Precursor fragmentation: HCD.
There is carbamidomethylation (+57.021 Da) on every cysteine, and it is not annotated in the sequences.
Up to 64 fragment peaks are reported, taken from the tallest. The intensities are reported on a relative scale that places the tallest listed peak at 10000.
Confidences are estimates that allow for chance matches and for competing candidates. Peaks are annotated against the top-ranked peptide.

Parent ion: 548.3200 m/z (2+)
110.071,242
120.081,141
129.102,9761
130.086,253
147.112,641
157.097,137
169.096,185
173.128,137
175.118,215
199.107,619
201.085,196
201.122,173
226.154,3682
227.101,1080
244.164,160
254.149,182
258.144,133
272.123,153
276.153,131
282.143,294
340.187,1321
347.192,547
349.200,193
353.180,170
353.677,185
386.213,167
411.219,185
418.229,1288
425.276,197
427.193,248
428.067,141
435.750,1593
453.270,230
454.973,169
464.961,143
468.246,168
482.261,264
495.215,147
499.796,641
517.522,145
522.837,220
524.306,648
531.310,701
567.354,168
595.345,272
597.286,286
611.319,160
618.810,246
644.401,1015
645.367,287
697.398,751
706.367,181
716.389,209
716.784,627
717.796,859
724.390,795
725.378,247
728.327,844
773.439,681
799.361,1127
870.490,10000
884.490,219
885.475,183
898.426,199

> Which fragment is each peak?
147.112 y1 +K, 276.153 y2 +E, 347.192 y3 +A, 418.229 y4 +A, 531.310 y5 +I, 644.401 y6 +L, 773.439 y7 +E, 870.490 y8 +P, 435.750 y8 2+, 499.796 y9 2+ +K, 226.154 b2 +PK, 129.102 y1-H2O, 130.086 y1-NH3, 258.144 y2-H2O, 199.107 PE-CO internal, 201.085 AE internal, 227.101 PE internal, 272.123 AAE internal, 340.187 PEL internal, 453.270 PELI internal, 524.306 PELIA internal, 595.345 PELIAA internal

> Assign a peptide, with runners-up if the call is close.
PKPELIAAEK
Confidence in the match: 90%

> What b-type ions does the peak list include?
b2.

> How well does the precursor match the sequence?
The m/z should be 548.3241 in theory, so the error is -7.4 ppm.

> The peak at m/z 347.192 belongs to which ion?
m/z 347.192 is identified as y3, representing the last 3 residues (AEK), charge 1+.